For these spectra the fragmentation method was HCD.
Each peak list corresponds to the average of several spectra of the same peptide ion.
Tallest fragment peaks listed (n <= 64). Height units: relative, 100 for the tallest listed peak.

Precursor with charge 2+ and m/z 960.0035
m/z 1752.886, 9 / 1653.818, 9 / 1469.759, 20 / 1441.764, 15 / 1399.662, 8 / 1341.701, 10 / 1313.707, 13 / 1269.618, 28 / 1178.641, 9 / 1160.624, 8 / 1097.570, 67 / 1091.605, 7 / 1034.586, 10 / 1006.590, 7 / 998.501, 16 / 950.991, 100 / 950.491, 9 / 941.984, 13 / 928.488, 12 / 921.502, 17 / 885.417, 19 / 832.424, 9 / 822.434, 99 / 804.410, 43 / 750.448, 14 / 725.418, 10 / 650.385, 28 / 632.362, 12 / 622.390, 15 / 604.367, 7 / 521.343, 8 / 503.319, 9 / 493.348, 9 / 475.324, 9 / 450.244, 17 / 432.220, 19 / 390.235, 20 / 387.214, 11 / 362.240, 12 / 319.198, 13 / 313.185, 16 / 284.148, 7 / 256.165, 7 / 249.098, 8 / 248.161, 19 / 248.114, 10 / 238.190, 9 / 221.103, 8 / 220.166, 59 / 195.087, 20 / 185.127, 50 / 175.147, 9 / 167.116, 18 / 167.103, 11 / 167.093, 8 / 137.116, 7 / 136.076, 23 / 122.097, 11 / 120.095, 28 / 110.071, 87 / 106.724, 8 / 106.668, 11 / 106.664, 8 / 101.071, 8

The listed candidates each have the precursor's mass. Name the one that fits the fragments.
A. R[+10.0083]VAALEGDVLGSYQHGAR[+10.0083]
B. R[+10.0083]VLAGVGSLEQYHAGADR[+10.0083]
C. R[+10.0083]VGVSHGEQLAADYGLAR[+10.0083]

Option A, R[+10.0083]VAALEGDVLGSYQHGAR[+10.0083]. How many b and y ions match? 20 for A, 5 for B and 5 for C.

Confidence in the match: 99%
Assigned peaks:
Q immonium 101.07
H immonium 110.07
Y immonium 136.08
int HG-CO 167.09
y1-H2O 167.12
y1 185.13
int HG 195.09
a2 238.19
y2 256.17
y3 313.19
y4 450.24
a5 493.35
b5 521.34
a6 622.39
b6 650.39
b8 822.43
b16^2+ 832.42
y8 885.42
b9 921.50
p-H2O^2+ 950.99
y9 998.50
a10 1006.59
b10 1034.59
b11 1091.61
y10 1097.57
b12-H2O 1160.62
b12 1178.64
y12 1269.62
a13 1313.71
b13 1341.70
a14 1441.76
b14 1469.76
y16 1653.82
y17 1752.89